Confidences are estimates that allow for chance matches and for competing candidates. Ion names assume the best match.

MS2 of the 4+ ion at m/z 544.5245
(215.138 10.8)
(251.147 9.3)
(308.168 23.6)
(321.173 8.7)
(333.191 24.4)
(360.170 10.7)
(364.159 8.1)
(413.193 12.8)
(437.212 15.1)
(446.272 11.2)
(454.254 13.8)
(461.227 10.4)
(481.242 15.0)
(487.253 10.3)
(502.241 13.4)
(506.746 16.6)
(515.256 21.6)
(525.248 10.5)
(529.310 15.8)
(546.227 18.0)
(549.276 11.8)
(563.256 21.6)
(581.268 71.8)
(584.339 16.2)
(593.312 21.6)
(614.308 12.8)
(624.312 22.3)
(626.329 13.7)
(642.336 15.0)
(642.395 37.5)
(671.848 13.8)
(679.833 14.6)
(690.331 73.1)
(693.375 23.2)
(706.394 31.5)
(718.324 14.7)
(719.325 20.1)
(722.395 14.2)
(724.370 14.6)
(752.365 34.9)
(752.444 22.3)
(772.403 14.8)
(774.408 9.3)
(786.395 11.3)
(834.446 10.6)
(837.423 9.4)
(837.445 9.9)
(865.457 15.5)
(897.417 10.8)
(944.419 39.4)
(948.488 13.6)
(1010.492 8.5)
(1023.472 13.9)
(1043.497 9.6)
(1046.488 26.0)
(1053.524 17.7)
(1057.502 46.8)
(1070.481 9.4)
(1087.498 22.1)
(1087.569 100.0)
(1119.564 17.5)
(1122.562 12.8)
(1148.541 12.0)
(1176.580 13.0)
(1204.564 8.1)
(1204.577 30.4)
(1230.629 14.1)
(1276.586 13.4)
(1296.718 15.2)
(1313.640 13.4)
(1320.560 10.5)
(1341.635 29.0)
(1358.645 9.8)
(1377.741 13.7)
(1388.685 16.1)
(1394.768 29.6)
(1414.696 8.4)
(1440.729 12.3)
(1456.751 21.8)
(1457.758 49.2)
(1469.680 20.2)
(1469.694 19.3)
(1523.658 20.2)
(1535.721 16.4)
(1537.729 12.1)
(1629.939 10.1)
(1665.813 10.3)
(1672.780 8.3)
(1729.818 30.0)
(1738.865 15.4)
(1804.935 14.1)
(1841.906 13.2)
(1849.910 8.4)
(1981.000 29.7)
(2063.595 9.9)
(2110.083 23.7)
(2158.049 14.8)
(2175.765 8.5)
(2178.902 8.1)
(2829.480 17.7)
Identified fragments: 333.191 y2; 446.272 y3; 593.312 y4; 706.394 y5; 834.446 y6; 1457.758 y11; 1738.865 y14; 1981.000 y16; 308.168 b3; 437.212 b4; 581.268 b6; 718.324 b7; 944.419 b9; 1057.502 b10; 1204.577 b11; 1341.635 b12; 1469.694 b13; 1729.818 b15; 529.310 y4-CH4SO; 642.395 y5-CH4SO; 671.848 y10-H2O++; 1440.729 y11-NH3; 1849.910 y15-H2O; 563.256 b6-H2O; 1665.813 b15-CH4SO; 690.331 a7; 1176.580 a11; 1313.640 a12; 364.159 internal HPE; 413.193 internal FHQ; 487.253 internal PELF; 624.312 internal PELFH; 752.365 internal PELFHQ
What it could be:
1. GHLESGHPELFHQLM[+15.9949]LWK (99%)
Calculated monoisotopic mass: 2174.0731 Da | Error: -1.9 ppm | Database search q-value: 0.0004 | Source protein: Gem-associated protein 5 (Gemin5, Q8BX17)

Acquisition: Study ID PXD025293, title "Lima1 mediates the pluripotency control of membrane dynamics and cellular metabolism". Source organism: Mus musculus. Conditions of this sample: treatment: proximity-dependent biotinylation of Lima1 interactors; extract: anti-biotin antibody enrichment of biotinylated peptides. The proteins underwent trypsin digestion. The peptides were measured on timsTOF Pro. Fragment m/z values are singly charged equivalents where a charge could be assigned, and as recorded otherwise.